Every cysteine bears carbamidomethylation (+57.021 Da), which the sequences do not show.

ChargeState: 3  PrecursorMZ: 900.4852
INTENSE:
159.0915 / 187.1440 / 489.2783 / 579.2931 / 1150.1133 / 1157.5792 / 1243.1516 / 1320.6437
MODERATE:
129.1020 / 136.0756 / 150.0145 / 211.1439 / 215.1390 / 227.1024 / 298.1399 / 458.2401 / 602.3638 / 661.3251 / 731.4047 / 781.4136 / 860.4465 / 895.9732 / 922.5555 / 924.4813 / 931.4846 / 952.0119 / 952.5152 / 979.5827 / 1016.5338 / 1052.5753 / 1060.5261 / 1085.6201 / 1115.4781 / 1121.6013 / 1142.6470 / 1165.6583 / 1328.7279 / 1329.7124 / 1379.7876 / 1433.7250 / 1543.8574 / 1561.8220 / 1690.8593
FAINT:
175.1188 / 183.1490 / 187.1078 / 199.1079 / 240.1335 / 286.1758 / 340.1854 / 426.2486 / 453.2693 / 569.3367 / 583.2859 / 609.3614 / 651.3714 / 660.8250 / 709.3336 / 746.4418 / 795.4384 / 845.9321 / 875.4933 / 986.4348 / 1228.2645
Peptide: TIWGPLELVEKLYPEAEEIGASVR
Match confidence: 99%
Share of listed intensity explained: 79%
Source protein: RUN and FYVE domain-containing protein 2 (RUFY2, Q8WXA3)
Protein positions: 70-93
Ions assigned:
Y immonium	136.0756
W immonium	159.0915
y1	175.1188
internal PL-CO	183.1490
internal SV	187.1078
a2	187.1440
internal PE-CO	199.1079
internal PL	211.1439
b2	215.1390
internal PE	227.1024
internal PEA	298.1399
internal PLE	340.1854
internal PLEL	453.2693
b4	458.2401
y5	489.2783
y11 2+	579.2931
y6	602.3638
y12 2+	660.8250
y12 2+ iso1	661.3251
y7	731.4047
y14 2+	781.4136
y15 2+	845.9321
y8	860.4465
y9	931.4846
y17 2+	952.0119
y17 2+ iso1	952.5152
y18 2+	1016.5338
y10	1060.5261
y20 2+	1121.6013
y21 2+	1150.1133
y11	1157.5792
y22 2+	1243.1516
y12	1320.6437
b12	1379.7876
y13	1433.7250
y14	1561.8220
y15	1690.8593

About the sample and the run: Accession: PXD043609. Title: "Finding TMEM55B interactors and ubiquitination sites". Biological source: Homo sapiens. Sample details: strain: U2OS; material: cells; genotype: overexpression of TMEM55B-GFP; extract: GFP immunoprecipitation, gel bands. The peptides result from digestion with trypsin. Instrument: Orbitrap Fusion Lumos, HCD.